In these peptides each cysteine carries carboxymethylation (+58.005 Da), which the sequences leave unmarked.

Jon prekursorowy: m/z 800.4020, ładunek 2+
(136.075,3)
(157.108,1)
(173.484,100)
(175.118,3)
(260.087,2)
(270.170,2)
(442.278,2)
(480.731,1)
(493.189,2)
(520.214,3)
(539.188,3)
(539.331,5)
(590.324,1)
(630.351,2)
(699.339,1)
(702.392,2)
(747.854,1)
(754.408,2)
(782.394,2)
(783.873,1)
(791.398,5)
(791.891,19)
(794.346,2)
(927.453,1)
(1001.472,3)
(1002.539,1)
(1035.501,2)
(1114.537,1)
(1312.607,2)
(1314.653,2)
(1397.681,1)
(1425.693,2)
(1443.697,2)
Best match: RESIFCIQYNIR
Posterior probability: 99%
Mods: only the fixed ones; Calculated mass: 1598.7875 Da; Mass error: +1.2 ppm; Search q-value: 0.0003; Order not fixed by the main ion series: S3-I4, F5-C6, I7-Q8, Y9-N10
Assigned peaks:
791.89	precursor-NH3++
791.40	precursor-H2O++
175.12	y1
136.08	Imm-Y
1314.65	y10
1443.70	y11
1035.50	b8
1425.69	b11
794.35	b6
1312.61	b10
1114.54	y8
157.11	y1-H2O

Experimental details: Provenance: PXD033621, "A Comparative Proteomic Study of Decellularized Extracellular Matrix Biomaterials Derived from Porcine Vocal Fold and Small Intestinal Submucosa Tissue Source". Taxonomy: Sus scrofa. Conditions of this sample: material: vocal fold; treatment: native (not decellularized). enzyme=trypsin. Source instrument: Orbitrap Fusion.